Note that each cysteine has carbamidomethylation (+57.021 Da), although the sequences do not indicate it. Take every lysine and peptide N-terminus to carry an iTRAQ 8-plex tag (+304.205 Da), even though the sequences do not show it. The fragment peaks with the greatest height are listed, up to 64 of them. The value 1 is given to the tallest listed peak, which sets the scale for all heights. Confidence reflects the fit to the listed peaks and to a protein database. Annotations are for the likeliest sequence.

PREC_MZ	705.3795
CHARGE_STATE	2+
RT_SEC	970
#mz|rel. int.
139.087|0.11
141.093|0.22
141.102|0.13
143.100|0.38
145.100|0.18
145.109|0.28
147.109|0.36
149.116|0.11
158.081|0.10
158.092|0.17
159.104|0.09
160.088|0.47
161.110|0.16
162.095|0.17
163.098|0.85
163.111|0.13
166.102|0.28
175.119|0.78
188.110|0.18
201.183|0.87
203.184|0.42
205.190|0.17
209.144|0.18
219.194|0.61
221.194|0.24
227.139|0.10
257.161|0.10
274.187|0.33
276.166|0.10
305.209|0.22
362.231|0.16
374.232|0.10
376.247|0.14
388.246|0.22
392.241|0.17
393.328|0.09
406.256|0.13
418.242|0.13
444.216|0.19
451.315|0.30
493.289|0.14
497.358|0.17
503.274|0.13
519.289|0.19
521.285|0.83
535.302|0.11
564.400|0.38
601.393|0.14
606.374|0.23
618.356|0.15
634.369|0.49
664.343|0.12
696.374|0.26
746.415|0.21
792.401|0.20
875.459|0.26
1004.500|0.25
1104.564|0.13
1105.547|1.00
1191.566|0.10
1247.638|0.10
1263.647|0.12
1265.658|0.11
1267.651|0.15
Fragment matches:
- 175.119: y1 +R
- 274.187: y2 +V
- 418.242: y4 +GS
- 519.289: y5 +T
- 618.356: y6 +V
- 746.415: y7 +Q
- 875.459: y8 +E
- 1004.500: y9 +Q(+0.98)
- 406.256: b1 +T
- 535.302: b2 +Q(+0.98)
- 664.343: b3 +E
- 792.401: b4 +Q
- 158.092: y1-NH3
- 257.161: y2-NH3
- 696.374: prec-H2O 2+
Candidates:
1) TQ(+0.98)EQVTGSVR, 0.99
Chemical formula: C51[13C]7H100N17[15N]O22
Calculated monoisotopic mass: 1408.7465 Da
Error: -1.4 ppm
Matched intensity: 21%
Backbone bonds with an ion: 8 of 9
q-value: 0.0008
Source protein: Argininosuccinate synthase (argG, B0JM14)
Order not shown by the fragments: G7-S8

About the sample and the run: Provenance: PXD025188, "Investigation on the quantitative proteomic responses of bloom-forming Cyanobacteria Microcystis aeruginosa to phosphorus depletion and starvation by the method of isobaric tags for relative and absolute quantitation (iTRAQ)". The sample analysed here came from Microcystis aeruginosa. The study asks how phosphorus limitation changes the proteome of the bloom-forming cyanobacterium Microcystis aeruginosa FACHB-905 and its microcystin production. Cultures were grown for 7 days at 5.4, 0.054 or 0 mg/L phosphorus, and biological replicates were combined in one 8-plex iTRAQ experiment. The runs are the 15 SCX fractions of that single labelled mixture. The sample: strain: FACHB-905; material: cells; medium: BG-11 with varied phosphorus; time: 7 days; mixed conditions: phosphorus 5.4 mg/L (2 replicates), 0.054 mg/L (3 replicates), 0 mg/L (3 replicates); fraction: SCX fraction 5. The digest was prepared with trypsin. Setup: Q Exactive HF, HCD.